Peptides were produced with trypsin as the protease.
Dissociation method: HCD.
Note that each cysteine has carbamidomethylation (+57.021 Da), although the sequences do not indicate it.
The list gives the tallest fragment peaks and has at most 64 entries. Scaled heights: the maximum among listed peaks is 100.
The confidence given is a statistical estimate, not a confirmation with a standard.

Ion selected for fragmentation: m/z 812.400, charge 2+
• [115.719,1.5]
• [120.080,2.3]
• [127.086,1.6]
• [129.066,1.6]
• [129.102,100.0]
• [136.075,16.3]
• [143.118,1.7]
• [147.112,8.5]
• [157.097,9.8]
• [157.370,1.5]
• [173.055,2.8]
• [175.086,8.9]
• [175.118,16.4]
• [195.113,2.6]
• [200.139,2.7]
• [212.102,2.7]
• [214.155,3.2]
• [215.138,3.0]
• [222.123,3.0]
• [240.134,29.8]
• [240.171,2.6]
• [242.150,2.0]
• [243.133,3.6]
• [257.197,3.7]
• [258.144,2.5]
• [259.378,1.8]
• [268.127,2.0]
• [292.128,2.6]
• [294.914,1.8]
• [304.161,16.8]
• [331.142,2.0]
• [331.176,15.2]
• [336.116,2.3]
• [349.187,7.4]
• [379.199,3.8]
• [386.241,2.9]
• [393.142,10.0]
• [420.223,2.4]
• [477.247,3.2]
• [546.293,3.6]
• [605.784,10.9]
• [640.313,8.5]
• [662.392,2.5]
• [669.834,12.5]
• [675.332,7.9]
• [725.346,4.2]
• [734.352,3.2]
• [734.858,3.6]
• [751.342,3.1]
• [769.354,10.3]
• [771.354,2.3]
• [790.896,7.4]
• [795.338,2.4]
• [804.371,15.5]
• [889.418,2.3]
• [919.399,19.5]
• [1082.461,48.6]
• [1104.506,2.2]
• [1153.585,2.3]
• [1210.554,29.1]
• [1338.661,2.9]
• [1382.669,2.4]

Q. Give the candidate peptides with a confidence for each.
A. (+43.01)-IEKKYDEELEER (almost certain, 99%)

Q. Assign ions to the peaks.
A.
* 129.102 = a1
* 1082.461 = y8
* 1210.554 = y9
* 919.399 = y7
* 304.161 = y2
* 175.118 = y1
* 136.075 = Imm-Y
* 804.371 = y6
* 669.834 = y10++
* 605.784 = y9++
* 157.097 = b1
* 675.332 = y5
* 725.346 = b11++
* 257.197 = internal KK
* 243.133 = internal EL
* 546.293 = y4
* 734.858 = y11++ isotope
* 734.352 = y11++
* 215.138 = internal EL-CO
* 1338.661 = y10
* 386.241 = a3
* 258.144 = a2
* 268.127 = b2-H2O

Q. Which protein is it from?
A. Transgelin (TAGLN, Q01995), residues 18 to 29.

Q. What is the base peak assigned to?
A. m/z 129.102 is labelled a1, which refers to the first residue (I), charge 1+, minus CO.